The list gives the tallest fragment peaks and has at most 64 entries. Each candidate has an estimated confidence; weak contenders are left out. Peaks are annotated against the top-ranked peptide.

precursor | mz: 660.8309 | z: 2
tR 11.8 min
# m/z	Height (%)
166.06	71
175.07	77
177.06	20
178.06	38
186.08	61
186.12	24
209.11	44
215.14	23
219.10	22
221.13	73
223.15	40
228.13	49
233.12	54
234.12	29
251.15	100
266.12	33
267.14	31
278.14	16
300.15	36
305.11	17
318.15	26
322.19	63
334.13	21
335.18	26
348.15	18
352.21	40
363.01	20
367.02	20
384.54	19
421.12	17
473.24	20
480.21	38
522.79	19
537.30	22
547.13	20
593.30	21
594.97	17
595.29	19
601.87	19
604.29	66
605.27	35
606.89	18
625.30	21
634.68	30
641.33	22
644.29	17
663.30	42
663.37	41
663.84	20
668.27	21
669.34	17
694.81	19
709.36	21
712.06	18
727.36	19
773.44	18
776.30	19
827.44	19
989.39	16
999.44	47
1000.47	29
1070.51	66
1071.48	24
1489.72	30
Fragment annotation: 827.44: y7+ | 1070.51: y10+ +AGD | 604.29: y11++ +H | 251.15: b2+ +IH | 322.19: b3+ +A | 593.30: b6+ +GDV | 595.29: y11-H2O++ | 223.15: a2+
Leading candidate: IHAGDVYLYGGR
Estimated probability: 90%
Mods: none | Elemental formula: C60H89N17O17 | Theoretical neutral mass: 1319.6622 Da | Precursor mass error: -11.3 ppm | Backbone bonds with an ion: 5 of 11 | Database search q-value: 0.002 | Neutral mass: 1319.647 Da

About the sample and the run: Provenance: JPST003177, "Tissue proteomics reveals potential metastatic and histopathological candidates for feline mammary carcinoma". Enzymatic digestion was performed using trypsin.